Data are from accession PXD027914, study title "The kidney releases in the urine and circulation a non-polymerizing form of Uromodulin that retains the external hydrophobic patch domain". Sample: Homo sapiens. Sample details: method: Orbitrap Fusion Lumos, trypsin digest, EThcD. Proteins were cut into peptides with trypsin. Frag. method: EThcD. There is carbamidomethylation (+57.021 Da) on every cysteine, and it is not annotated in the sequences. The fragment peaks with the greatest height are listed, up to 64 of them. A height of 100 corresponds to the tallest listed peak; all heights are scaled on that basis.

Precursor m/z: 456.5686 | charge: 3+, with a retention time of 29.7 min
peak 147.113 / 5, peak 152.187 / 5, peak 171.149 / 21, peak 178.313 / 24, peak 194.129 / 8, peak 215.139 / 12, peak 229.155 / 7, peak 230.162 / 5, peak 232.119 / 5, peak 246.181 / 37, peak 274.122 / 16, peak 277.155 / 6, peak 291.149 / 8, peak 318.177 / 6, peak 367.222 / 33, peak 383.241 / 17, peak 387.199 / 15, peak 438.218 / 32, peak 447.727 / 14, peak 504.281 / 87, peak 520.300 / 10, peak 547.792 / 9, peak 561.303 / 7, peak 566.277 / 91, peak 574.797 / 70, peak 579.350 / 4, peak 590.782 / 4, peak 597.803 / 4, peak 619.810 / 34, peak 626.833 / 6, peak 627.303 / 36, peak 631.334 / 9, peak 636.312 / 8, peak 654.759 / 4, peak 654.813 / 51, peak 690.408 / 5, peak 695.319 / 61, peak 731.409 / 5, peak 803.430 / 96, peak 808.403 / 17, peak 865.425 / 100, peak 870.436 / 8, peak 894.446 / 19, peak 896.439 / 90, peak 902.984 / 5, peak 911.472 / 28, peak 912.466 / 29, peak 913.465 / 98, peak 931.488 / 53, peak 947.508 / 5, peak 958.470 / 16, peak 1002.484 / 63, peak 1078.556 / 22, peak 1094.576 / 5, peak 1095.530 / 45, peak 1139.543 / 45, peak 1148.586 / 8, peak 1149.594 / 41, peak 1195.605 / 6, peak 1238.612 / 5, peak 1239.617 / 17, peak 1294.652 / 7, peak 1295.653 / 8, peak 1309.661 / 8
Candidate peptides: {"LCFQELGHHVK": "99%"}
Modifications: only the fixed ones
Molecular formula: C61H94N18O16S
Calculated mass: 1366.6816 Da
Mass error: +1.7 ppm
Matched intensity: 54%
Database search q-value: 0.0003
Protein: Klotho (KL, Q9UEF7)
Taxon: Homo sapiens
Measured neutral mass: 1366.684 Da
Order taken from the database: L1-C2
Fragment assignments:
- 147.113: y1
- 229.155: y2-NH3
- 230.162: z2
- 246.181: y2
- 274.122: b2
- 291.149: c2
- 367.222: z3
- 383.241: y3
- 438.218: c3
- 504.281: z4
- 520.300: y4
- 547.792: y9^2
- 561.303: z5
- 566.277: c4
- 619.810: c10^2
- 690.408: y6
- 695.319: c5
- 803.430: z7
- 808.403: c6
- 865.425: c7
- 931.488: z8
- 947.508: y8
- 1002.484: c8
- 1078.556: z9
- 1094.576: y9
- 1139.543: c9
- 1238.612: c10